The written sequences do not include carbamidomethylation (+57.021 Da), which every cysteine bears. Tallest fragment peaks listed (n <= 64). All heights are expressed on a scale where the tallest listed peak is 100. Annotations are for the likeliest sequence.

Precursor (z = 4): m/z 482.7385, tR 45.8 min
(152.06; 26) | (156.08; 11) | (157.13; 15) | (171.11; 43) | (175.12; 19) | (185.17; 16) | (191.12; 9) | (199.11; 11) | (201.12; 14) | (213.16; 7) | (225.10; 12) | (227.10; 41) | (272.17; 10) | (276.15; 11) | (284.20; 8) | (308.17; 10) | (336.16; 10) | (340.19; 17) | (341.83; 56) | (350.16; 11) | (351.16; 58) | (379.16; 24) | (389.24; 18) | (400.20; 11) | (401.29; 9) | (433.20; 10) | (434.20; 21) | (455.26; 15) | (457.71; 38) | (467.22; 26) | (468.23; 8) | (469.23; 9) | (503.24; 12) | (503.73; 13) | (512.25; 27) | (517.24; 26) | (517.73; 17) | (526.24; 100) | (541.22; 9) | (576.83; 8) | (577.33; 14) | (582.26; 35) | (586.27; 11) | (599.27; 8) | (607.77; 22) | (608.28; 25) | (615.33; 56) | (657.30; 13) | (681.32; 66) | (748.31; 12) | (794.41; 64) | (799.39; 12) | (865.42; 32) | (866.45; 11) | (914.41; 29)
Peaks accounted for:
- b8++, 526.24
- b8+++, 351.16
- y5, 615.33
- b7++, 457.71
- b7, 914.41
- b8-H2O++, 517.24
- b9++, 607.77
- y3, 389.24
- internal PEL, 340.19
- b8-NH3++, 517.73
- b10++, 657.30
- b6, 799.39
- b6++, 400.20
- b4, 586.27
- y2, 276.15
- y5++, 308.17
- internal PELE, 469.23
Interpretation: HRYEVNN(+0.98)HYVPELEK (probable, 85%); alternatively HRYEVN(+0.98)NHYVPELEK (unlikely, 15%)
Localization is not certain.
Modifications: deamidation on N7
Mass error: +1.3 ppm
Explained intensity: 37%
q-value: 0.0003
Protein: CTP synthase (pyrG, Q1LPI8)

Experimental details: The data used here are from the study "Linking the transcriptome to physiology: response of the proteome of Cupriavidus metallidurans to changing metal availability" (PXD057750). Taxon: Cupriavidus metallidurans CH34. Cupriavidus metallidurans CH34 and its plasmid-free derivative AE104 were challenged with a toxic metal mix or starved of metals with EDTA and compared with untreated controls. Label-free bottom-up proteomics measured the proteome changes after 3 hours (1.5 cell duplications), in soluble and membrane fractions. Conditions of this sample: medium: Tris-buffered mineral salt medium with sodium gluconate. The protease used was trypsin. The measurements used Orbitrap Exploris 480 as the mass spectrometer and HCD for fragmentation.